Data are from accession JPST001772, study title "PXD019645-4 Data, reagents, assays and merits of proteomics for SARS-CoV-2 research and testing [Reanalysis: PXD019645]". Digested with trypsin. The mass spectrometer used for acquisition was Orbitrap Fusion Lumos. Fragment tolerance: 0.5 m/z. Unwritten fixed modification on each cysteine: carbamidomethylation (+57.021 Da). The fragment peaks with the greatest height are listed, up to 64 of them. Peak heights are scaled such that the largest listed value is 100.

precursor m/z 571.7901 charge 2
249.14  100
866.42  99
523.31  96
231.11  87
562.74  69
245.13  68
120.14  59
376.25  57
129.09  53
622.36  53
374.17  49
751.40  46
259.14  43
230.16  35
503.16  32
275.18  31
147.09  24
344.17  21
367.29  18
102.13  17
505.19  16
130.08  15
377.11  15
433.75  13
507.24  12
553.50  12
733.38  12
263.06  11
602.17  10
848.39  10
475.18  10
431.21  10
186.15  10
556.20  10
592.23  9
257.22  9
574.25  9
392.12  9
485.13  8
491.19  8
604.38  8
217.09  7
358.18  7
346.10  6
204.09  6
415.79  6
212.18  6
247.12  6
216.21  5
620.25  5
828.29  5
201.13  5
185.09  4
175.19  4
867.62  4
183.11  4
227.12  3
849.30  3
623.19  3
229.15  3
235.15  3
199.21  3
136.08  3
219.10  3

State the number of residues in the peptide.
Number of residues: 9.

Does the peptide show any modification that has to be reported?
No.

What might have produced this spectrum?
EFDEVFTKK
Confidence: firm, 99%

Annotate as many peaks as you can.
a1 (102.13); immonium F (120.14); y1-H2O (129.09); y1 (147.09); a2 (249.14); y2-H2O (257.22); b2-H2O (259.14); y2 (275.18); y3-H2O (358.18); y6-H2O 2+ (367.29); b3-H2O (374.17); y3 (376.25); y3 iso1 (377.11); b3 (392.12); y7 2+ (433.75); b4-H2O (503.16); y8 2+ (507.24); y4 (523.31); prec-H2O 2+ (562.74); a5 (592.23); b5-H2O (602.17); y5-H2O (604.38); b5 (620.25); y5 (622.36); y5 iso1 (623.19); y6-H2O (733.38); y6 (751.40); y7-H2O (848.39); y7-H2O iso1 (849.30); y7 (866.42); y7 iso1 (867.62)

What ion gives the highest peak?
m/z 249.14 corresponds to a2, i.e. the first 2 residues (EF), charge 1+, minus CO.